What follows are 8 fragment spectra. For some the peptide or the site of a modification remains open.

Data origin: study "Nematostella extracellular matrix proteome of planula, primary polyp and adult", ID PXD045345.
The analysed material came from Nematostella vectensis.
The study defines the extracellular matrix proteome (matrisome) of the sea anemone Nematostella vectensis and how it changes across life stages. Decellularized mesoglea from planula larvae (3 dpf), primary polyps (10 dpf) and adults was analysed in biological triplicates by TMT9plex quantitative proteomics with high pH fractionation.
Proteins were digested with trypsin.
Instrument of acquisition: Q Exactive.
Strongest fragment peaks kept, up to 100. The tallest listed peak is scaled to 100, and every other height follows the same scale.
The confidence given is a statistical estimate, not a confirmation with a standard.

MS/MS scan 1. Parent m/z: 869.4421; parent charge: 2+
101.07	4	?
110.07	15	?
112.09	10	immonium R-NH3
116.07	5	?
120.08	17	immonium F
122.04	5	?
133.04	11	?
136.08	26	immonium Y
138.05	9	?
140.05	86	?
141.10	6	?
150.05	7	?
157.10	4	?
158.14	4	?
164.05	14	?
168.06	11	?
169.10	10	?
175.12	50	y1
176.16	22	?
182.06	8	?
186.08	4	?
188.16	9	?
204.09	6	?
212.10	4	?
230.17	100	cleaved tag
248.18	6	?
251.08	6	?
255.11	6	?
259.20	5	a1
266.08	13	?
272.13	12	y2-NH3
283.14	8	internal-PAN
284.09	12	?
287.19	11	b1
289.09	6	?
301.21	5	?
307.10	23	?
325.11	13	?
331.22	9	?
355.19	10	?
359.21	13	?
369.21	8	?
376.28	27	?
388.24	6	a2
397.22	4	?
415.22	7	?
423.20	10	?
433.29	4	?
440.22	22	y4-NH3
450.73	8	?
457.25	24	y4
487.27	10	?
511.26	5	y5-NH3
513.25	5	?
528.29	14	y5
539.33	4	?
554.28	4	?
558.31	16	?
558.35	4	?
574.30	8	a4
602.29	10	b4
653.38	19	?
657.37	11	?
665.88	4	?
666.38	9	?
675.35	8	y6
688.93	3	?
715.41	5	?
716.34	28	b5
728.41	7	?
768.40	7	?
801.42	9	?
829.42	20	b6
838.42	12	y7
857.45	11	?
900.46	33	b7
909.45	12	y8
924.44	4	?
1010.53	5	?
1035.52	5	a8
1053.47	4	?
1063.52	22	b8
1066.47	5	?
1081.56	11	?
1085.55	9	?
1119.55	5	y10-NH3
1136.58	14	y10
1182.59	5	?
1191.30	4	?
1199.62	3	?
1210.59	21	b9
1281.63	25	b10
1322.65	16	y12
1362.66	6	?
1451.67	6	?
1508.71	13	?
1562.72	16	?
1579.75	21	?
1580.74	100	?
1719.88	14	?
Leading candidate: [TMT6plex]-GEGENLAYFAPANR, high, 99%

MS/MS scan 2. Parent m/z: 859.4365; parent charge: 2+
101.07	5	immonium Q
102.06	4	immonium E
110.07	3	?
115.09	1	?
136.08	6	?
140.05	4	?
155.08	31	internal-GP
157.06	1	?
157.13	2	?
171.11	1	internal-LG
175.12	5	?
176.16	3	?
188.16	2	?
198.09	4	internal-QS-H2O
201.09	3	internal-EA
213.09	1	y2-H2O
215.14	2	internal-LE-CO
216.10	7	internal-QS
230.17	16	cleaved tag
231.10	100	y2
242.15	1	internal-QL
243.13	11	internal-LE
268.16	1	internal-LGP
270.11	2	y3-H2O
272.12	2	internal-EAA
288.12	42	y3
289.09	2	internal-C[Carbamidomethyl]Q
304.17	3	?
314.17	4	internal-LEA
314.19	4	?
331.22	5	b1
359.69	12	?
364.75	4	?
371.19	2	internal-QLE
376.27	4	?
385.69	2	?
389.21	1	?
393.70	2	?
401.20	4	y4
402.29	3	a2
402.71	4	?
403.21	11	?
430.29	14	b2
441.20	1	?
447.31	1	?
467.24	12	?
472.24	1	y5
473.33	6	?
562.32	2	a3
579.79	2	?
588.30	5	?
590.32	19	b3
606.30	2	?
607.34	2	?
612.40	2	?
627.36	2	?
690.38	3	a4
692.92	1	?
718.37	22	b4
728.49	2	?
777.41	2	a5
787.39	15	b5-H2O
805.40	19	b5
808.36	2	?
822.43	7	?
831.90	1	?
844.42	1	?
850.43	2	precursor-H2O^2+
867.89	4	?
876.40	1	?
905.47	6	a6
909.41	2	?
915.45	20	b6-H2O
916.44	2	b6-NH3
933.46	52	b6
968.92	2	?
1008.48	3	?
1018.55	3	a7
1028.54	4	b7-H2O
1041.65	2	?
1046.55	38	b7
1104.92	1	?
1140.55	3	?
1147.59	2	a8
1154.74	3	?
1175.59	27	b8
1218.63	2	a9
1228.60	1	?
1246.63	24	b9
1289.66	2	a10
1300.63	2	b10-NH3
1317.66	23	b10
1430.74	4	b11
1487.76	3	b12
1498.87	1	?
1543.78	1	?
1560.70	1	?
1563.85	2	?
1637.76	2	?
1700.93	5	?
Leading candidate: [TMT6plex]-TVC[Carbamidomethyl]QSQLEAALGPD, high, 99%

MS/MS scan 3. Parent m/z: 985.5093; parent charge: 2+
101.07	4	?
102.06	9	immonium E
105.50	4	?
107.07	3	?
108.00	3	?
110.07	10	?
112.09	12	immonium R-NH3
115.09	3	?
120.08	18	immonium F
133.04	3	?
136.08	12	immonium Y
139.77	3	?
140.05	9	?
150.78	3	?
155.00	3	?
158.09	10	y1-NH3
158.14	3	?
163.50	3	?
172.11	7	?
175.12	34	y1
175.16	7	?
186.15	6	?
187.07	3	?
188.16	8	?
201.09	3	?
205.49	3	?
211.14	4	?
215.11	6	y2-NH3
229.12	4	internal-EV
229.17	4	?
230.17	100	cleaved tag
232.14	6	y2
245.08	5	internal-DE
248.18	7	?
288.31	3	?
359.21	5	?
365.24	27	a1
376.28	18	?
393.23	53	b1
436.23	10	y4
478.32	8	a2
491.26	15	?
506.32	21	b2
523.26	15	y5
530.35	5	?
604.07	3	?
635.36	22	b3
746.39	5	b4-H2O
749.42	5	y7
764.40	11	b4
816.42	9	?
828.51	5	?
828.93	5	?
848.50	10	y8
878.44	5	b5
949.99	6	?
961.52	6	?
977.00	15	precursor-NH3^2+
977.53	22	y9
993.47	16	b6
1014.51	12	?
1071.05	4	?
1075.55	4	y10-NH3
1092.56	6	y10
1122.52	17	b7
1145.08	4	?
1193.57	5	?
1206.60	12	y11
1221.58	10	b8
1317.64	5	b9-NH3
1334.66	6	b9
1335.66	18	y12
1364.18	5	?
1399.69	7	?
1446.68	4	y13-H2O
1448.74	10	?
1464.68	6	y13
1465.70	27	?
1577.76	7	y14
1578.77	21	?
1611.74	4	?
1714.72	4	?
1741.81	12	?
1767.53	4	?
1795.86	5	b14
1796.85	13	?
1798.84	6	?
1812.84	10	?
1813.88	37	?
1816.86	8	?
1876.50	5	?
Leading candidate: [TMT6plex]-YIEENDEVLISGFGR, high, 99%

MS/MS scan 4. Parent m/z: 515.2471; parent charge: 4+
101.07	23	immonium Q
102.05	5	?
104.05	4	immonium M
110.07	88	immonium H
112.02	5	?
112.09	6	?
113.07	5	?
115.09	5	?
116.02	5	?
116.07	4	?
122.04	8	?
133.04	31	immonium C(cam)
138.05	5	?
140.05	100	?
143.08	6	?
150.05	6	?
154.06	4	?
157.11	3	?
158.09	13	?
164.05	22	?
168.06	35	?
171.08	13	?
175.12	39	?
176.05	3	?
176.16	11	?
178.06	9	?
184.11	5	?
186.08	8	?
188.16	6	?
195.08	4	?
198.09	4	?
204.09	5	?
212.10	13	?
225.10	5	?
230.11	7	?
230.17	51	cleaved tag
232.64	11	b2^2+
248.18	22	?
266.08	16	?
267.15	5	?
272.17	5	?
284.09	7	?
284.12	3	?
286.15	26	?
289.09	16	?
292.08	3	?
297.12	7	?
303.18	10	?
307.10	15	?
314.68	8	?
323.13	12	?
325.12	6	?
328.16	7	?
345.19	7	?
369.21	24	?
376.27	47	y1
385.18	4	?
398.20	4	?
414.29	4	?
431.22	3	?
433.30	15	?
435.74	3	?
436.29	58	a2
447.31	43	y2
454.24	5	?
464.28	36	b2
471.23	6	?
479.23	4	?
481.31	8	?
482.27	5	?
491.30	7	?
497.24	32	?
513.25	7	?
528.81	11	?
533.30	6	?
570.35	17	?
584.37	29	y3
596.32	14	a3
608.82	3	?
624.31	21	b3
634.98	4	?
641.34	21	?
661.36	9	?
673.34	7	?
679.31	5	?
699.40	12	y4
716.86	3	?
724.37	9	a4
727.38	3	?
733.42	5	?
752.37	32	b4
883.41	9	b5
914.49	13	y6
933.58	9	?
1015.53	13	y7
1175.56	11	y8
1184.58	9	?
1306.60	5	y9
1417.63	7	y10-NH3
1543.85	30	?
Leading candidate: [TMT6plex]-PHC[Carbamidomethyl]QMC[Carbamidomethyl]TSQDHAK[TMT6plex], high, 99%

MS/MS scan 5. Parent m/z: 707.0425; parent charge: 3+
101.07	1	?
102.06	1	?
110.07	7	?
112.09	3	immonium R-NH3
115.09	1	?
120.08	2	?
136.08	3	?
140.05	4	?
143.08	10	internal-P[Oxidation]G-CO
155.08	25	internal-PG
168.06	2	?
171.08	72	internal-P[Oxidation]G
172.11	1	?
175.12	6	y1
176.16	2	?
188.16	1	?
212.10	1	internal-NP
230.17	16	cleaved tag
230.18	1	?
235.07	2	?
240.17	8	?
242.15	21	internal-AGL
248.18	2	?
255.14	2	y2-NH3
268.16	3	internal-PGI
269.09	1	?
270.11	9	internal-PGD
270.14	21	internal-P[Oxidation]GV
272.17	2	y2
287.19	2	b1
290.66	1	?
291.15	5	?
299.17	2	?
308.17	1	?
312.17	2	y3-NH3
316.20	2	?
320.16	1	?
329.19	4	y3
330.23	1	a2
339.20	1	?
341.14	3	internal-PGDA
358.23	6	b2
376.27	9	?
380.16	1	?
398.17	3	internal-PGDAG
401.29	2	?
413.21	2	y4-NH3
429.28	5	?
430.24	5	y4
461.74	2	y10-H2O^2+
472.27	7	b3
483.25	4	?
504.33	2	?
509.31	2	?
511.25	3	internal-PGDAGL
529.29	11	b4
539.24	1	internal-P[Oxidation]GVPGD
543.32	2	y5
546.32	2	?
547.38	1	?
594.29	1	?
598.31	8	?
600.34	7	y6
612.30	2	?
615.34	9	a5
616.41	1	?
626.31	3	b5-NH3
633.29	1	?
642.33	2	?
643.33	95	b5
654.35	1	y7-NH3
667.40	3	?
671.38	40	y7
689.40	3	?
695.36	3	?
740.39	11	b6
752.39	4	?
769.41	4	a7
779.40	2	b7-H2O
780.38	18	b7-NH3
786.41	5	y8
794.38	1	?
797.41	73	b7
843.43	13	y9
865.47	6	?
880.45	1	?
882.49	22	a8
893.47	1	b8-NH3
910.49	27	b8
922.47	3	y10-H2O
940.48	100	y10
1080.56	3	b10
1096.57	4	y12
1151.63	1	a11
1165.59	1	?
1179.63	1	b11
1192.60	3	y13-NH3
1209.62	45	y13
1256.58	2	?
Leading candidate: [TMT6plex]-GANGNPGIP[Oxidation]GVPGDAGLTGPR, fairly high, 90%

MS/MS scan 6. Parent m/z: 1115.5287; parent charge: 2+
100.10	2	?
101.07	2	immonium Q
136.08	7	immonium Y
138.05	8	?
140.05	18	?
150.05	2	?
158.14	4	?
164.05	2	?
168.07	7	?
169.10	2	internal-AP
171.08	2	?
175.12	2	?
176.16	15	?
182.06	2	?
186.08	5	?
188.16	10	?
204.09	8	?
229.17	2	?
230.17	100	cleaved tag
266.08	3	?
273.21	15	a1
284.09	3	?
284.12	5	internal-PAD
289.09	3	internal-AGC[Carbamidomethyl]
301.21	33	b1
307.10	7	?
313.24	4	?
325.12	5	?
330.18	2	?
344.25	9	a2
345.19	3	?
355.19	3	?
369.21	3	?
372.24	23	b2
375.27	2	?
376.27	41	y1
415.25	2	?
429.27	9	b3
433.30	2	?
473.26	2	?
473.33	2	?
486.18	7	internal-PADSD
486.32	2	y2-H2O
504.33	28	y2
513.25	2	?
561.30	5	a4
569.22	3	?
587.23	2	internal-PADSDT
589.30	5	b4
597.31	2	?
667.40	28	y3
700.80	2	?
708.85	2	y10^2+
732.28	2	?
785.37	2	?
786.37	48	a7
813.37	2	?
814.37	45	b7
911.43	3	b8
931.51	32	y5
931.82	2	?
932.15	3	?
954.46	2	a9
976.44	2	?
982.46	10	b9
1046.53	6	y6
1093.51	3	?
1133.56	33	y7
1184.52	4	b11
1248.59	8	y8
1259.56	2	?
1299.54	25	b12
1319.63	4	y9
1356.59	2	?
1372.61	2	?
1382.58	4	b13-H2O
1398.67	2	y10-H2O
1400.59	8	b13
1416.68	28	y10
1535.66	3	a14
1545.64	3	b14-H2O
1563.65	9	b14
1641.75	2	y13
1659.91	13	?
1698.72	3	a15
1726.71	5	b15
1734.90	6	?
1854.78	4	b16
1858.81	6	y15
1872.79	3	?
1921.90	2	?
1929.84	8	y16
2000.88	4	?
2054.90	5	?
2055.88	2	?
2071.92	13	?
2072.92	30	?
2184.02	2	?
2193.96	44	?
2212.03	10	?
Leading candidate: [TMT6plex]-AAGC[Carbamidomethyl]N[Ammonia-loss]GAPADSDTYYQK[TMT6plex], medium, 70%

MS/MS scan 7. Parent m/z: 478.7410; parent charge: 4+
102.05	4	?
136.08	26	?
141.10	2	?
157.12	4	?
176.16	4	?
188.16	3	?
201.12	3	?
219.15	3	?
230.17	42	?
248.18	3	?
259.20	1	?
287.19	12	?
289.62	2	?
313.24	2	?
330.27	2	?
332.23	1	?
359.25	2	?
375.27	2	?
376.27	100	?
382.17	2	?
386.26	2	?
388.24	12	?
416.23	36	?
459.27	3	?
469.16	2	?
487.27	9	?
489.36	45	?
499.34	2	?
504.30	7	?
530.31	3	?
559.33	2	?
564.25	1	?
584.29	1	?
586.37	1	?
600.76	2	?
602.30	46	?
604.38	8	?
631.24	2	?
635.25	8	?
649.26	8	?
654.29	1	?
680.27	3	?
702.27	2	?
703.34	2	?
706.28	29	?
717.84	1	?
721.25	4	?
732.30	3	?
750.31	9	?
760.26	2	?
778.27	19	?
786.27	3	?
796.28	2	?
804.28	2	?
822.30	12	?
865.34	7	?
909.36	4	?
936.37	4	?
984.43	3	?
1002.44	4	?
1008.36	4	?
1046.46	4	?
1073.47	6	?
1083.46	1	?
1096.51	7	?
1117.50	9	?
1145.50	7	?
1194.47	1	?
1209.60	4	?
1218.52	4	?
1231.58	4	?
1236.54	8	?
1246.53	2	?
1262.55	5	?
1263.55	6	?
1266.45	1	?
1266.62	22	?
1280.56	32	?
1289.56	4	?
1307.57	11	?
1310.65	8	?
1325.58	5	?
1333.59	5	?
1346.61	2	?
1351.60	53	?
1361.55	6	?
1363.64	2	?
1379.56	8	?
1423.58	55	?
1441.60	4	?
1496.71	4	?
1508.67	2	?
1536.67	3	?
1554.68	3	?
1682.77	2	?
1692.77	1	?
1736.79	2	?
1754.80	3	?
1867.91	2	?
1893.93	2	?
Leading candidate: unassigned

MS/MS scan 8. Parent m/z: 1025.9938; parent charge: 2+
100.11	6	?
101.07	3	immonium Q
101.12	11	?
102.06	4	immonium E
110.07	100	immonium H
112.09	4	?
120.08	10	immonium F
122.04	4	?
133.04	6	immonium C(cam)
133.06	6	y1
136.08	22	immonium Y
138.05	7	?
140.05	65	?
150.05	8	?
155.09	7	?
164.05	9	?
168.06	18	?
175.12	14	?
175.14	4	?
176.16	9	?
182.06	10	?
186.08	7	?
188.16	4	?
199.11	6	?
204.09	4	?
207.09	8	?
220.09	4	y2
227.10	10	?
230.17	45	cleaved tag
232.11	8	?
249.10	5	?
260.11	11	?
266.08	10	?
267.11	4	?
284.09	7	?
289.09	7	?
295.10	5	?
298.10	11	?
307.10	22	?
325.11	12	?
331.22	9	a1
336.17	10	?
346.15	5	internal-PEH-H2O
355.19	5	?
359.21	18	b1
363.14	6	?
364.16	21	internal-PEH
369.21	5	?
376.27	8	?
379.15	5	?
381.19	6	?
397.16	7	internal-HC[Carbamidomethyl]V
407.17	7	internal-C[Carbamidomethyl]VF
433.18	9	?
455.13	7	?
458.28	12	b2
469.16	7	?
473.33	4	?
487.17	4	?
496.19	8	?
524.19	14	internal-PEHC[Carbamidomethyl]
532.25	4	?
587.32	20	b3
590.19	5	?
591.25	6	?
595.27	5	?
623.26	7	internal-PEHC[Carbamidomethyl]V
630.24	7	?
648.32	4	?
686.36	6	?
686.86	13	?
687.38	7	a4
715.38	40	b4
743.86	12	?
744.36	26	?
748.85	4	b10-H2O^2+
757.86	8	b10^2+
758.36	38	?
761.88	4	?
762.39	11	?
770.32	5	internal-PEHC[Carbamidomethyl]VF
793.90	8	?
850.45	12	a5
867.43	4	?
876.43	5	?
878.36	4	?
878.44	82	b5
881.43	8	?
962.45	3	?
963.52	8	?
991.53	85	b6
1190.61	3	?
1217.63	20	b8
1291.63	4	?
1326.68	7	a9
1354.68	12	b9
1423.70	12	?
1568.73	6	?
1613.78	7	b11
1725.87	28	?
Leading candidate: [TMT6plex]-EVEQYIPEHC[Carbamidomethyl]VFASN, high, 99%